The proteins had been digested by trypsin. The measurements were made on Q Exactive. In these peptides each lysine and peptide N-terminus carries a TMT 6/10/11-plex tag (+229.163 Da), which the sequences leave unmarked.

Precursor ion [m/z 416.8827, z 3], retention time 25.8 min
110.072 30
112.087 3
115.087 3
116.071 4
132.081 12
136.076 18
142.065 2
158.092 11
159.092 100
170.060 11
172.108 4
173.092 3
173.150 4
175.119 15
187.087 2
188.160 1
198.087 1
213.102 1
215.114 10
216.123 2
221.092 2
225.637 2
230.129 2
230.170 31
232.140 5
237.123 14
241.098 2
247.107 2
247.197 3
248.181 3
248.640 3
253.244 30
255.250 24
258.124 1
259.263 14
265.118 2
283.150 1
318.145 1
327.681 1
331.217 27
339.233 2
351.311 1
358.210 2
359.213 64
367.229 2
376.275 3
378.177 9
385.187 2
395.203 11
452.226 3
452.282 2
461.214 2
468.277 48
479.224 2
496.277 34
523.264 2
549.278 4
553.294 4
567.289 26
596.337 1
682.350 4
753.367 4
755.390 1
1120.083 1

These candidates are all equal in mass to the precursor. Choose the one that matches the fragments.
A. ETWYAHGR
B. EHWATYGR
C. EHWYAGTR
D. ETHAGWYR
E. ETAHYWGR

B, which is EHWATYGR. A count of matched b and y ions gives 3 for A, 9 for B, 7 for C, 2 for D and 3 for E.

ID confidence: very strong
Assignments: {"H immonium": 110.072, "R-NH3 immonium": 112.087, "Y immonium": 136.076, "y(1)-NH3": 158.092, "W immonium": 159.092, "int. AT": 173.092, "y(1)": 175.119, "y(2)-NH3": 215.114, "int. YG": 221.092, "int. WA-CO": 230.129, "whole tag": 230.170, "y(2)": 232.140, "int. TY-CO": 237.123, "int. TY-H2O": 247.107, "b(2)²⁺": 248.640, "int. WA": 258.124, "int. TY": 265.118, "a(1)": 331.217, "b(1)": 359.213, "y(3)-NH3": 378.177, "y(3)": 395.203, "a(2)": 468.277, "y(4)-NH3": 479.224, "b(2)": 496.277, "y(5)-H2O": 549.278, "y(5)": 567.289, "b(3)": 682.350, "y(6)": 753.367}